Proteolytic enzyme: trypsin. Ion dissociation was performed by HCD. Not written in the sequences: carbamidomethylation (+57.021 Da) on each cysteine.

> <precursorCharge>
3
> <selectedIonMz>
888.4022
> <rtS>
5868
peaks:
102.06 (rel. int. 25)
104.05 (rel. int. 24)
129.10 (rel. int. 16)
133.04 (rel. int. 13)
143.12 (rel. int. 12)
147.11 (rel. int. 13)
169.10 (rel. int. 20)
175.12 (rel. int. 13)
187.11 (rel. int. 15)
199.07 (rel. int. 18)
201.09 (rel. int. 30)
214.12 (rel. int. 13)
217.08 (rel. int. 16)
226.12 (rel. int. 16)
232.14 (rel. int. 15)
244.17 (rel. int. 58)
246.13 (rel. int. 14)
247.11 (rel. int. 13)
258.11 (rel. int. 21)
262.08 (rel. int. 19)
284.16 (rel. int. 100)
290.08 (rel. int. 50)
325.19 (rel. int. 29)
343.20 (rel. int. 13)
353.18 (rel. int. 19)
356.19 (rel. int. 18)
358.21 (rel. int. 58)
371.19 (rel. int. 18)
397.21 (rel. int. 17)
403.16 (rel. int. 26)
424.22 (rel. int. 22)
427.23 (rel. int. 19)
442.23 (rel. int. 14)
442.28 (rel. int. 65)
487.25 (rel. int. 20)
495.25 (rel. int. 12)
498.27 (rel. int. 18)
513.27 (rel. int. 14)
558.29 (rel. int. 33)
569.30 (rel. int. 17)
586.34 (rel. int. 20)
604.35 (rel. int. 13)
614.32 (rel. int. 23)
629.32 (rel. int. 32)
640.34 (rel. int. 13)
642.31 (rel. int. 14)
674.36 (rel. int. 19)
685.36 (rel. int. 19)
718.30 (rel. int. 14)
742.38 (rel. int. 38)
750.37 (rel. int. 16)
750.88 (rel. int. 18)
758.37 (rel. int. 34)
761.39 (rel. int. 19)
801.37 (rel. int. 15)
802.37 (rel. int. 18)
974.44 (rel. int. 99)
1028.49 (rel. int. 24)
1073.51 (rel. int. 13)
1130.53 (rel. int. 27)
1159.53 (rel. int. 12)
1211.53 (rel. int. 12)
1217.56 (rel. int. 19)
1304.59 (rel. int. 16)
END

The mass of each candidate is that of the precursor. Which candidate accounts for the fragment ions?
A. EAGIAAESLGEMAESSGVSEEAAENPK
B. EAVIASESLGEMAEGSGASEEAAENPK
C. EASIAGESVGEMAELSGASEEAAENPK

Answer: A
The b and y ions that match come to 20 for A, 10 for B and 9 for C.

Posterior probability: 99%
Peak labels: 102.06 is a1, 104.05 is immonium M, 129.10 is y1-H2O, 147.11 is y1, 169.10 is internal VS-H2O, 187.11 is internal VS, 199.07 is internal ES-H2O, 201.09 is b2, 217.08 is internal ES, 244.17 is y2, 258.11 is b3, 343.20 is a4, 353.18 is b4-H2O, 358.21 is y3, 371.19 is b4, 424.22 is b5-H2O, 442.23 is b5, 487.25 is y4, 495.25 is b6-H2O, 513.27 is b6, 558.29 is y5, 629.32 is y6, 642.31 is b7, 758.37 is y7, 974.44 is y9, 1028.49 is b11, 1073.51 is y10, 1130.53 is y11, 1159.53 is b12, 1217.56 is y12, 1304.59 is y13